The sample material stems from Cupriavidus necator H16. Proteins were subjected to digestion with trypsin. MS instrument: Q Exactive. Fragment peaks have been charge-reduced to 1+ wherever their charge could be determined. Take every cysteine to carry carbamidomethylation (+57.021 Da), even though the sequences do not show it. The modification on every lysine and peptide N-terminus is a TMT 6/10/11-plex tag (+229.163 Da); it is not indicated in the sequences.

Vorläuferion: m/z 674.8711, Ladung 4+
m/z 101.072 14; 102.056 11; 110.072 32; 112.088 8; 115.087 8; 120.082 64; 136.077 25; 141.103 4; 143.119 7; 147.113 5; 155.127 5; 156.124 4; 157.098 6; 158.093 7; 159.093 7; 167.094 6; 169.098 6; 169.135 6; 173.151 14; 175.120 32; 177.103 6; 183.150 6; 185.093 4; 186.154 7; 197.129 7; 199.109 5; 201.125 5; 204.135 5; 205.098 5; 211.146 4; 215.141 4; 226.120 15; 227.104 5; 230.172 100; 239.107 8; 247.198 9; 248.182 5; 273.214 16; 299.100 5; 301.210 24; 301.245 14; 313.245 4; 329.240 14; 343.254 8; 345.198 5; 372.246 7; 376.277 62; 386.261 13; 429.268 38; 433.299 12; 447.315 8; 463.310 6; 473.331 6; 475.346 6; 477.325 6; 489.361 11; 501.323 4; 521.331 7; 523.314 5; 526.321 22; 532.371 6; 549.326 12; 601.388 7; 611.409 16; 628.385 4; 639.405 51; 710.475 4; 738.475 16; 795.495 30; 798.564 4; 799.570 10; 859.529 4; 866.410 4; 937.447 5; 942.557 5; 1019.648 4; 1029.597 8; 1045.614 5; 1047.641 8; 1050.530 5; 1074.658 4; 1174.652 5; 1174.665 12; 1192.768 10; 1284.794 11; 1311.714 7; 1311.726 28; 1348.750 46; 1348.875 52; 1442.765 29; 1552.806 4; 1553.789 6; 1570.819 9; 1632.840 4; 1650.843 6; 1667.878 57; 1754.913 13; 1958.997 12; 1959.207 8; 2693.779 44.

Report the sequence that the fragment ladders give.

The precursor's neutral mass is 2695.455 Da, given m/z 674.8711 and charge 4+.

The y ladder begins at 19.018 (water plus a proton) and is read from the C-terminus:
y1 175.120: +156.102 = R
y2 532.371: +357.251 = K(+229.16)
y ion 1045.614: +513.243 = a gap, left open
y ion 1174.665: +129.051 = E
y ion 1311.726: +137.061 = H
y ion 1442.765: +131.039 = M
y ion 1570.819: +128.054 = Q
y ion 1667.878: +97.059 = P
y ion 1754.913: +87.035 = S
y ion 1958.997: +204.084 = a gap, perhaps F + G
Taking the last y ion from MH+ leaves 737.47 = a gap, left open

The b ions, taken from the N-terminus, build up from a proton (1.007):
b1 301.210: +300.203 = A with the terminal +229.16
b2 372.246: +71.036 = A
b3 429.268: +57.022 = G
b4 526.321: +97.053 = P
b5 639.405: +113.084 = L/I
b6 738.475: +99.070 = V
b7 795.495: +57.020 = G
b8 942.557: +147.062 = F
b9 1029.597: +87.040 = S

Result: AAGPLVGFSPQMHE(513.243 Da)KR, incomplete where a mass is shown. Any L could be I.

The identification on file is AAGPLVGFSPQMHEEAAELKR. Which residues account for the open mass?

513.243: EAAEL, 513.243 by calculation
Calculated mass 2695.452 Da; observed 2695.455 Da.

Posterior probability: 99%
Fragment assignments: Q immonium = 101.072, E immonium = 102.056, H immonium = 110.072, R-NH3 immonium = 112.088, F immonium = 120.082, internal-VG = 157.098, y1-NH3+ = 158.093, y1+ = 175.120, internal-GF-CO = 177.103, internal-PL-CO = 183.150, internal-SP = 185.093, internal-GF = 205.098, internal-PL = 211.146, internal-PQ = 226.120, cleaved tag = 230.172, a1+ = 273.214, b1+ = 301.210, b2+ = 372.246, b3+ = 429.268, y7++ = 523.314, b4+ = 526.321, y2+ = 532.371, a5+ = 611.409, b5+ = 639.405, a6+ = 710.475, b6+ = 738.475, b7+ = 795.495, b8+ = 942.557, b9+ = 1029.597, y7+ = 1045.614, y8+ = 1174.665, y9+ = 1311.726, y10+ = 1442.765, y11-H2O+ = 1552.806, y11-NH3+ = 1553.789, y11+ = 1570.819, y12-NH3+ = 1650.843, y12+ = 1667.878, y13+ = 1754.913, y15+ = 1958.997